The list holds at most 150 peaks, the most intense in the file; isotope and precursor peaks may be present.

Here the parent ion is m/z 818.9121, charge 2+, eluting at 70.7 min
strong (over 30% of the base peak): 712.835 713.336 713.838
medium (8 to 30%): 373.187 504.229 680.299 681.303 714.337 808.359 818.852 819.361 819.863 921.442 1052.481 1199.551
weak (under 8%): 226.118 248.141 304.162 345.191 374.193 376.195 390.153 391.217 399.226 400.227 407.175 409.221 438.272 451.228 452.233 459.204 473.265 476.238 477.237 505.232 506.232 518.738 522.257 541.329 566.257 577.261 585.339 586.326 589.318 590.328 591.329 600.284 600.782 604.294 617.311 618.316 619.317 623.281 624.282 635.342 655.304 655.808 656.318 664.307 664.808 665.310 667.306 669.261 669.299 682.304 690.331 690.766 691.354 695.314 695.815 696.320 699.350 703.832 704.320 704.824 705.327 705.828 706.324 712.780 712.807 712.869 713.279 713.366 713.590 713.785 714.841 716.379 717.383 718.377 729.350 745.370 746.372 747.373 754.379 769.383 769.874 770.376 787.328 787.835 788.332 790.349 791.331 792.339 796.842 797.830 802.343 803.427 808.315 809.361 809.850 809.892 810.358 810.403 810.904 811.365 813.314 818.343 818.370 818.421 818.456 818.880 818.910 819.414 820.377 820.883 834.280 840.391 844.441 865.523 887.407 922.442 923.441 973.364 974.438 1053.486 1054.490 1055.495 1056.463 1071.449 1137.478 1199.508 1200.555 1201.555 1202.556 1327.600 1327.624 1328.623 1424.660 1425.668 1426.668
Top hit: VIPQFMLQGGDFER
Chance of being right: 99%
Lower-ranked matches: none found
Modified residues: none; Elemental formula: C74H113N19O21S; Calculated mass: 1635.8079 Da
What each peak is:
304.162	y2
451.228	y3
566.257	y4
623.281	y5
680.299	y6
808.359	y7
921.442	y8
1052.481	y9
1199.551	y10
600.284	y10(2+)
1327.600	y11
664.307	y11(2+)
1424.660	y12
712.835	y12(2+)
769.383	y13(2+)
438.272	b4
585.339	b5
716.379	b6
790.349	y7-18
791.331	y7-17
655.304	y11-18(2+)
703.832	y12-18(2+)
704.320	y12-17(2+)
699.350	b6-17
810.403	precursor-17(2+)
818.910	precursor(2+)
226.118	internal-PQ
373.187	internal-PQF
407.175	internal-QFM
504.229	internal-PQFM
617.311	internal-PQFML
745.370	internal-PQFMLQ
374.193	internal-PQF isotope
452.233	y3 isotope
505.232	internal-PQFM isotope
506.232	internal-PQFM 2nd isotope
600.782	y10(2+) isotope
618.316	internal-PQFML isotope
624.282	y5 isotope
655.808	y11-18(2+) isotope
664.808	y11(2+) isotope
665.310	y11(2+) 2nd isotope
681.303	y6 isotope
682.304	y6 2nd isotope
704.824	y12-17(2+) isotope
705.327	y12-17(2+) 2nd isotope
705.828	y12-17(2+) 3rd isotope
713.336	y12(2+) isotope
717.383	b6 isotope
746.372	internal-PQFMLQ isotope
747.373	internal-PQFMLQ 2nd isotope
792.339	y7-17 isotope
809.361	y7 isotope
810.358	y7 2nd isotope
810.904	precursor-17(2+) isotope
811.365	y7 3rd isotope
819.414	precursor(2+) isotope
922.442	y8 isotope
923.441	y8 2nd isotope
1053.486	y9 isotope
1054.490	y9 2nd isotope
1055.495	y9 3rd isotope
1200.555	y10 isotope
1201.555	y10 2nd isotope
1202.556	y10 3rd isotope
1425.668	y12 isotope
1426.668	y12 2nd isotope

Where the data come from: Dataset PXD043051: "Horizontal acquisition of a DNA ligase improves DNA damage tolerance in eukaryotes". Source species: Adineta vaga. Sample conditions: material: whole animal soluble protein extract. The protein sample was treated with trypsin for digestion. Instrument used: timsTOF Pro.